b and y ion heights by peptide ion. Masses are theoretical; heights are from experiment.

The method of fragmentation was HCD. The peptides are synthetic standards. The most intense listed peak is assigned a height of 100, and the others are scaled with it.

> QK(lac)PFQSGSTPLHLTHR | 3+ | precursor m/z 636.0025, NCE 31
175.119	95	y1
329.182	92	b2
332.188	40	y5^2+
388.730	5	y6^2+
413.226	36	y3
437.256	43	y7^2+
487.780	2	y8^2+
526.310	28	y4
531.296	15	y9^2+
559.807	31	y10^2+
573.303	29	b4
603.323	29	y11^2+
663.369	23	y5
667.352	22	y12^2+
690.849	5	b12^2+
701.362	1	b5
740.886	21	y13^2+
747.391	1	b13^2+
789.413	100	y14^2+
873.505	64	y7
932.447	2	b8
974.553	1	y8
1061.585	4	y9
1118.607	16	y10
1130.548	1	b10
1205.639	21	y11
1333.697	13	y12

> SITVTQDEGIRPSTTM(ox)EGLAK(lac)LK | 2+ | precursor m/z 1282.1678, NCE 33
147.113	32	y1
201.123	38	b2
260.197	54	y2
302.171	65	b3
401.239	16	b4
460.313	100	y3
502.287	13	b5
531.350	50	y4
701.456	45	y6
909.985	24	y16^2+
1031.528	14	y18^2+
1082.052	16	y19^2+
1182.110	13	y21^2+
1200.622	58	b11

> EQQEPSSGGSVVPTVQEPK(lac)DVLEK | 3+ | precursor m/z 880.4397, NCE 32
147.113	30	y1
258.108	58	b2
276.155	9	y2
302.171	1	y5^2+
386.167	13	b3
389.239	14	y3
402.229	3	y6^2+
450.755	28	y7^2+
488.308	12	y4
515.210	22	b4
579.306	9	y9^2+
603.335	10	y5
679.364	1	y11^2+
699.294	4	b6
727.891	51	y12^2+
777.425	14	y13^2+
786.326	3	b7
803.451	6	y6
843.348	4	b8
870.475	1	y15^2+
900.369	4	b9
900.504	100	y7
987.401	25	b10
1029.546	25	y8
1076.506	1	b20^2+
1086.470	16	b11
1157.605	35	y9
1182.582	1	b22^2+
1185.538	13	b12
1256.673	3	y10
1282.591	1	b13
1357.721	16	y11
1383.639	1	b14
1454.774	71	y12
1553.842	4	y13
1610.766	1	b16

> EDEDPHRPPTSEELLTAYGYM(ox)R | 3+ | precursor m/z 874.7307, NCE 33
175.119	18	y1
245.077	26	b2
322.154	3	y2
353.155	5	y5^2+
374.119	4	b3
485.218	4	y3
488.710	2	b8^2+
489.146	10	b4
542.239	29	y4
587.760	7	b10^2+
631.276	3	b11^2+
695.797	22	b12^2+
705.302	41	y5
723.258	8	b6
760.318	100	b13^2+
776.340	45	y6
816.860	60	b14^2+
872.417	27	y15^2+
873.402	24	b15^2+
877.387	96	y7
879.359	70	b7
923.926	4	b16^2+
950.467	17	y16^2+
959.445	2	b17^2+
976.412	2	b8
990.471	41	y8
1018.997	8	y17^2+
1067.523	35	y18^2+
1103.555	10	y9
1125.036	3	y19^2+
1174.512	3	b10
1189.558	2	y20^2+
1232.598	6	y10
1361.641	2	y11
1390.587	4	b12
1448.673	2	y12
1519.630	14	b13
1632.714	8	b14
1743.826	3	y15
1745.798	3	b15

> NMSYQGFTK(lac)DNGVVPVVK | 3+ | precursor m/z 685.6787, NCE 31
147.113	31	y1
173.128	17	y3^2+
221.655	1	y4^2+
246.091	35	b2
246.181	19	y2
333.123	8	b3
345.250	5	y3
442.302	100	y4
541.371	24	y5
563.827	2	y10^2+
565.253	2	b9^2+
624.245	5	b5
640.439	7	y6
681.266	5	b6
697.461	12	y7
716.396	1	y13^2+
780.425	2	y14^2+
811.504	11	y8
905.473	5	y16^2+
926.531	26	y9
1126.647	3	y10
1227.694	3	y11
1374.763	1	y12

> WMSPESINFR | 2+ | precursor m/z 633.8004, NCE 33
175.119	12	y1
318.127	15	b2
322.187	3	y2
405.159	9	b3
431.725	16	y7^2+
436.230	7	y3
475.241	2	y8^2+
549.314	7	y4
636.346	32	y5
765.389	17	y6
862.442	72	y7
949.474	100	y8
1080.514	24	y9

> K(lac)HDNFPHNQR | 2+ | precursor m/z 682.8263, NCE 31
175.119	51	y1
303.178	12	y2
338.182	100	b2
417.220	20	y3
453.209	10	b3
554.279	7	y4
567.252	7	b4
582.768	35	y9^2+
651.332	98	y5
714.321	34	b5
798.401	19	y6
912.443	57	y7
948.432	4	b7
1027.470	35	y8
1164.529	7	y9

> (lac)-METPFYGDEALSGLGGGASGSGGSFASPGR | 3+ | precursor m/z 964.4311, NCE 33
175.119	25	y1
232.140	3	y2
329.193	94	y3
416.225	72	y4
487.262	25	y5
634.331	17	y6
721.363	15	y7
778.384	16	y8
835.406	39	y9
922.438	26	y10
979.459	77	y11
1066.491	72	y12
1107.506	5	y25^2+
1137.528	18	y13
1194.550	28	y14
1229.567	20	y27^2+
1251.571	37	y15
1308.593	100	y16
1421.677	10	y17
1478.698	29	y18
1565.730	29	y19
1678.814	11	y20
1878.894	4	y22